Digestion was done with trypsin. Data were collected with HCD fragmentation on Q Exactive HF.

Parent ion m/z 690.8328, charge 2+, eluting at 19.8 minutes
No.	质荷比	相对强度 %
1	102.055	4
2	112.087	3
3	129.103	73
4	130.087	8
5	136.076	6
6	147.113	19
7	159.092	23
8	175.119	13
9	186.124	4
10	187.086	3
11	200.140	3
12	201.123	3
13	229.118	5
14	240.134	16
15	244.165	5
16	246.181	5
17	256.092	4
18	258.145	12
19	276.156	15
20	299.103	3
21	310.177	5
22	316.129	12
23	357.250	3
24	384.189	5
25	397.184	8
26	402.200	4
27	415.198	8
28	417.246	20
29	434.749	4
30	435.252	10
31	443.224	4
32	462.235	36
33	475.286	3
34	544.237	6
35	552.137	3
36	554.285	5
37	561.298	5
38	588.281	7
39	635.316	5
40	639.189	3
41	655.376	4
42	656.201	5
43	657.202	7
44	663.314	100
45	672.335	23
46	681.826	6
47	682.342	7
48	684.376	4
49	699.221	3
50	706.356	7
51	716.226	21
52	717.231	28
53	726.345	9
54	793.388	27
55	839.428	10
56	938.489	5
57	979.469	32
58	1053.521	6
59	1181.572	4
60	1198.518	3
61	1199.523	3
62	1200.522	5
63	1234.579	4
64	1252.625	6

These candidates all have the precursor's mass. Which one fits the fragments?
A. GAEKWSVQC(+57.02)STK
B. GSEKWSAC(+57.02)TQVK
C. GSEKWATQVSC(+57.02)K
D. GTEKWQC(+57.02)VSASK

B (GSEKWSAC(+57.02)TQVK). Looking at matched b and y ions, we get 1 for A, 10 for B, 6 for C and 1 for D.

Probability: 0.99
Peaks accounted for: immonium E (102.055) | y1-H2O (129.103) | y1-NH3 (130.087) | y1 (147.113) | immonium W (159.092) | y2 (246.181) | b3-H2O (256.092) | b4-H2O (384.189) | b4 (402.200) | y4 (475.286) | y9^2 (554.285) | b5 (588.281) | y5 (635.316) | precursor-H2O^2 (681.826) | y6 (706.356) | y7 (793.388) | y8 (979.469)
Probable co-eluting peptide: KAQDVISNTNYK [z=2] - b2 (200.140) | y2 (310.177) | b4 (443.224) | b6 (655.376) | y6 (726.345) | y7 (839.428) | y8 (938.489) | y9 (1053.521) | y11 (1252.625)